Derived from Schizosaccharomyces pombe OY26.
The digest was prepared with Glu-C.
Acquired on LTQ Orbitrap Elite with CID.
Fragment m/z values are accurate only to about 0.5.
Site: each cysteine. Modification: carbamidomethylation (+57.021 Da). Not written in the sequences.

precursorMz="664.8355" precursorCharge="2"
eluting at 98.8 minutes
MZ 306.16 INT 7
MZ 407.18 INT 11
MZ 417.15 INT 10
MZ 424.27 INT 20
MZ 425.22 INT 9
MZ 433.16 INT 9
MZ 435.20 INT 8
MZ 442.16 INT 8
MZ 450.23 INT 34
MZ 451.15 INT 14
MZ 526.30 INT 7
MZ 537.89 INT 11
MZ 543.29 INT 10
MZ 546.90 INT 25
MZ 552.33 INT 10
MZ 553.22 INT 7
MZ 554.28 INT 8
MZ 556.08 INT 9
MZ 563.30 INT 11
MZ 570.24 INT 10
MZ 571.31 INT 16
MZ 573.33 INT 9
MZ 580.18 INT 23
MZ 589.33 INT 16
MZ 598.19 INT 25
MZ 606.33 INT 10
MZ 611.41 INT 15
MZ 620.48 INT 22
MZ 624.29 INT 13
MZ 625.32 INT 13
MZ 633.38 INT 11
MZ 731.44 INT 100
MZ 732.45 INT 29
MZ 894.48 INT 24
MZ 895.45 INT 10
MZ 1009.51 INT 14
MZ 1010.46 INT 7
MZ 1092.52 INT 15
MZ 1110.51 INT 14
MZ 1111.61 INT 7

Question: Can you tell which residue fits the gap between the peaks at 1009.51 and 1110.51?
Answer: For a gap of 101.00, the match is threonine (T), with residue mass 101.05.

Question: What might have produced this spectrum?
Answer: AFTDYAPLGRFA
Estimated confidence: 98%

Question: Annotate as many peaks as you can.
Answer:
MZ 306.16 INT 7 ?
MZ 407.18 INT 11 a4
MZ 417.15 INT 10 b4-H2O
MZ 424.27 INT 20 ?
MZ 425.22 INT 9 ?
MZ 433.16 INT 9 y4-NH3
MZ 435.20 INT 8 b4
MZ 442.16 INT 8 ?
MZ 450.23 INT 34 y4
MZ 451.15 INT 14 y4 isotope
MZ 526.30 INT 7 ?
MZ 537.89 INT 11 ?
MZ 543.29 INT 10 ?
MZ 546.90 INT 25 b10++ or y10-H2O++
MZ 552.33 INT 10 ?
MZ 553.22 INT 7 ?
MZ 554.28 INT 8 ?
MZ 556.08 INT 9 ?
MZ 563.30 INT 11 y5
MZ 570.24 INT 10 a5
MZ 571.31 INT 16 ?
MZ 573.33 INT 9 ?
MZ 580.18 INT 23 b5-H2O
MZ 589.33 INT 16 ?
MZ 598.19 INT 25 b5
MZ 606.33 INT 10 ?
MZ 611.41 INT 15 ?
MZ 620.48 INT 22 b11++ or y11-H2O++
MZ 624.29 INT 13 ?
MZ 625.32 INT 13 ?
MZ 633.38 INT 11 ?
MZ 731.44 INT 100 y7
MZ 732.45 INT 29 y7 isotope
MZ 894.48 INT 24 y8
MZ 895.45 INT 10 y8 isotope
MZ 1009.51 INT 14 y9
MZ 1010.46 INT 7 y9 isotope
MZ 1092.52 INT 15 b10
MZ 1110.51 INT 14 y10
MZ 1111.61 INT 7 y10 isotope

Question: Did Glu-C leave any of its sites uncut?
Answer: Zero.

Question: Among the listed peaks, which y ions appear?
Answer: y4, y5, y7, y8, y9 and y10.

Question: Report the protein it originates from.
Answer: Elongation factor 1-alpha-A (tef101, P0CT53), residues 412 to 423; the same sequence is also encoded elsewhere (other genes: 1).